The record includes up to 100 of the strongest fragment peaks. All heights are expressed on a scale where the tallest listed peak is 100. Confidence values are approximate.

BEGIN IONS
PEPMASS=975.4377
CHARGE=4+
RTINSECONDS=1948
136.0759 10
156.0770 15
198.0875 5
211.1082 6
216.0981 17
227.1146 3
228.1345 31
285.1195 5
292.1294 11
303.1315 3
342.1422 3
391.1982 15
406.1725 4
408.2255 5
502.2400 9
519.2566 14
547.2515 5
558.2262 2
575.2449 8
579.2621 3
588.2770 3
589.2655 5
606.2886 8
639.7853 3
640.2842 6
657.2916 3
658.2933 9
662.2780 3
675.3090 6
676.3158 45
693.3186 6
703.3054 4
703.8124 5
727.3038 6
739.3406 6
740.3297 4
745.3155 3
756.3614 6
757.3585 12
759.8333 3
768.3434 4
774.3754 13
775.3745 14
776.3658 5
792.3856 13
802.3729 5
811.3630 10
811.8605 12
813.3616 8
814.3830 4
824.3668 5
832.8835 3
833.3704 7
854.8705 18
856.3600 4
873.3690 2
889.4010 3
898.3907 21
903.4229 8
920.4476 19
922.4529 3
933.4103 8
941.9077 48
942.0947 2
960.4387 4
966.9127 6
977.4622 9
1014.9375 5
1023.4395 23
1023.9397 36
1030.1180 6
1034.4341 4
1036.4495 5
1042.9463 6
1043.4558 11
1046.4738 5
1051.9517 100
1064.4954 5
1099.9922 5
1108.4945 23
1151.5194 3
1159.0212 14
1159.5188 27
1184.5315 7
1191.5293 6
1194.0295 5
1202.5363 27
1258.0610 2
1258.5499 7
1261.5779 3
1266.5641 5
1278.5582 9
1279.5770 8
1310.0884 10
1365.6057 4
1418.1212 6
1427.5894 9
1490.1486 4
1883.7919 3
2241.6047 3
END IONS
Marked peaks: {"156.0770": "y1 +H", "227.1146": "y2 +A", "579.2621": "y5 +SHQ", "676.3158": "y6 +P", "1191.5293": "y10", "1278.5582": "y11 +S", "639.7853": "y11++", "703.8124": "y12++ +Q", "811.3630": "y14++ +SQ", "854.8705": "y15++ +S", "898.3907": "y16++ +S", "941.9077": "y17++ +S", "1023.4395": "y18++ +Y", "1051.9517": "y19++ +G", "1108.4945": "y20++ +L", "739.3406": "y20+++", "1159.0212": "y21++ +T", "1202.5363": "y22++ +S", "1266.5641": "y23++ +Q", "1310.0884": "y24++ +S", "228.1345": "b2 +LN", "391.1982": "b3 +Y", "519.2566": "b4 +Q", "606.2886": "b5 +S", "693.3186": "b6 +S", "792.3856": "b7 +V", "920.4476": "b8 +Q", "977.4622": "b9 +G", "1064.4954": "b10 +S", "1151.5194": "b11 +S", "1279.5770": "b12 +Q", "1014.9375": "y18-NH3++", "1042.9463": "y19-H2O++", "1099.9922": "y20-NH3++", "1194.0295": "y22-NH3++", "1258.0610": "y23-NH3++", "1365.6057": "y25-NH3++", "211.1082": "b2-NH3", "588.2770": "b5-H2O", "589.2655": "b5-NH3", "675.3090": "b6-H2O", "774.3754": "b7-H2O", "775.3745": "b7-NH3", "903.4229": "b8-NH3", "960.4387": "b9-NH3", "1261.5779": "b12-H2O", "198.0875": "int(QS-H2O)", "216.0981": "int(QS)", "285.1195": "int(QSS-H2O)", "292.1294": "int(YQ)", "303.1315": "int(QSS)", "406.1725": "int(NYQ)", "136.0759": "imm. Y", "640.2842": "y11++ 13C", "811.8605": "y14++ 13C", "1023.9397": "y18++ 13C", "1043.4558": "y19-H2O++ 13C", "1159.5188": "y21++ 13C"}
Top candidate: LNYQSSVQGSSQSQSTLGYSSSSQQSSQYHPSHQAH selected as M+1 (prob. 50%); alternatively LNYQSSVQGSSQ[Deamidated]SQSTLGYSSSSQQSSQYHPSHQAH (prob. 30%); alternatively LNYQSSVQGSSQSQ[Deamidated]STLGYSSSSQQSSQYHPSHQAH (prob. 10%)
Precursor neutral mass: 3897.722 Da (M+1 peak)

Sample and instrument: The sample originates from Homo sapiens. Tandem mass spectra were obtained by HCD.